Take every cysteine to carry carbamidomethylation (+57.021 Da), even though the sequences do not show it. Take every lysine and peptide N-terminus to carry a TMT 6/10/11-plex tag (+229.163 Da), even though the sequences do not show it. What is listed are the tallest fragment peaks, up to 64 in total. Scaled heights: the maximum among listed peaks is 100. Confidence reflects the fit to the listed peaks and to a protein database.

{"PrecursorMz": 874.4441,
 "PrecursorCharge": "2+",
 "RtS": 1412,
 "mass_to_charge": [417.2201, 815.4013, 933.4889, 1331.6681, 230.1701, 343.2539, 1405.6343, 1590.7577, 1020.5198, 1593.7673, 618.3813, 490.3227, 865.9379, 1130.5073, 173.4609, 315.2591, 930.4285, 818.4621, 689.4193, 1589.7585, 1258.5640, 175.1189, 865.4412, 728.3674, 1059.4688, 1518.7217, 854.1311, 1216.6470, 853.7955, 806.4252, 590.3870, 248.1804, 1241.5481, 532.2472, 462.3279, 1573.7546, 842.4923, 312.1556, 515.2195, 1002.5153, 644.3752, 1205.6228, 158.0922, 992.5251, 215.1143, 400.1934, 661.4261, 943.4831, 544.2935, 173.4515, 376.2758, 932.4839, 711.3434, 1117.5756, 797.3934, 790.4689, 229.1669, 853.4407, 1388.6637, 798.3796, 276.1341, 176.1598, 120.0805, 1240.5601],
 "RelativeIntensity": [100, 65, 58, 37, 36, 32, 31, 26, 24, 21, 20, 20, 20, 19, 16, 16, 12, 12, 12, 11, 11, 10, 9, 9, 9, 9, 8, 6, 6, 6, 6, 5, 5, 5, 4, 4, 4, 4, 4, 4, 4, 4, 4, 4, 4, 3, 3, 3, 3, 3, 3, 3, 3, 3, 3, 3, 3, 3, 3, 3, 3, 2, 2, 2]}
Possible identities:
1. LFQAEDSPVDGQGR (confident)
PTMs: only the fixed ones; Calculated monoisotopic mass: 1746.8740 Da; Error: -0.2 ppm; Matched intensity: 81%; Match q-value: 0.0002; From protein: Importin-13 (IPO13, O94829); Protein positions: 149-162; Observed mass: 1746.874 Da; Stretches of unproven order: G11-G13
Annotated peaks:
120.08  imm F
158.09  y1-NH3
175.12  y1
215.11  y2-NH3
230.17  tag ion
276.13  int. FQ
312.16  int. PVD
315.26  a1
343.25  b1
400.19  y4-NH3
417.22  y4
462.33  a2
490.32  b2
515.22  y5-NH3
532.25  y5
590.39  a3
618.38  b3
661.43  a4
689.42  b4
711.34  y7-NH3
728.37  y7
790.47  a5
797.39  y8-H2O
798.38  y8-NH3
815.40  y8
818.46  b5
865.44  precursor-H2O 2+
865.94  precursor-NH3 2+
930.43  y9
933.49  b6
992.53  a7
1002.52  b7-H2O
1020.52  b7
1059.47  y10
1117.58  b8
1130.51  y11
1216.65  b9
1240.56  y12-H2O
1241.55  y12-NH3
1258.56  y12
1331.67  b10
1405.63  y13

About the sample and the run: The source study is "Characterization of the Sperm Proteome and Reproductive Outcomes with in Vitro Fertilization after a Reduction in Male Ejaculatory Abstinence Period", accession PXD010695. The sample under study is from Homo sapiens. Conditions of this sample: material: sperm from semen; clinical group: normal. The enzyme used for digestion was trypsin. Note that the data were acquired on Orbitrap Fusion with HCD fragmentation.